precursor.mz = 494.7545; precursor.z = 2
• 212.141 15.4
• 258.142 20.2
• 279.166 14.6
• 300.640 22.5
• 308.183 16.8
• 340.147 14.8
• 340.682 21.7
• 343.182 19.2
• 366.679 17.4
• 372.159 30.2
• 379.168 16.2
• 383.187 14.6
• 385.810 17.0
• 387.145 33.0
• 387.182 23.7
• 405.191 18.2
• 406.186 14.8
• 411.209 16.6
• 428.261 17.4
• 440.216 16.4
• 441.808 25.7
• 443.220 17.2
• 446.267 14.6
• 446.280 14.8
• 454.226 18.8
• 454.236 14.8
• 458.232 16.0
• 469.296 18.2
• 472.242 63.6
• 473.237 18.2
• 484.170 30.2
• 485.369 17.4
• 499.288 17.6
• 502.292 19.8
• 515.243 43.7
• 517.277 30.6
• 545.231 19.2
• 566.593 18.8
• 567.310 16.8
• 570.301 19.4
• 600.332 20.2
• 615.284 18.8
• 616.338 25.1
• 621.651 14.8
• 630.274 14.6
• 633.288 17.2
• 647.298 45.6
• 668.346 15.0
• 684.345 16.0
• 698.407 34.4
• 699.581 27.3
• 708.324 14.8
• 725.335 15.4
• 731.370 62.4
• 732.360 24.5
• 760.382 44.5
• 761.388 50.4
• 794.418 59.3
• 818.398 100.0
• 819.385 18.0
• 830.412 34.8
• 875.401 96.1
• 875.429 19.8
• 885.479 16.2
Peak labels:
258.14 → b2
454.23 → b4-H2O
472.24 → b4
517.28 → y4
616.34 → y5
731.37 → y6
818.40 → y7
Peptide call: [Carbamidomethyl]-LSDVNVER (0.45); or LDLNQEEK (0.25); or another sequence or form (0.30)
More than one peptide fits the precursor and some of the fragments.
Observed mass: 987.494 Da

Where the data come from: Organism(s): Homo sapiens. Sample details: strain: FreeStyle 293-F; material: cells; treatment: biotinylated GCGR agonist; dose: 1 µM; time: 10 min. Enzymatic digestion was performed using trypsin.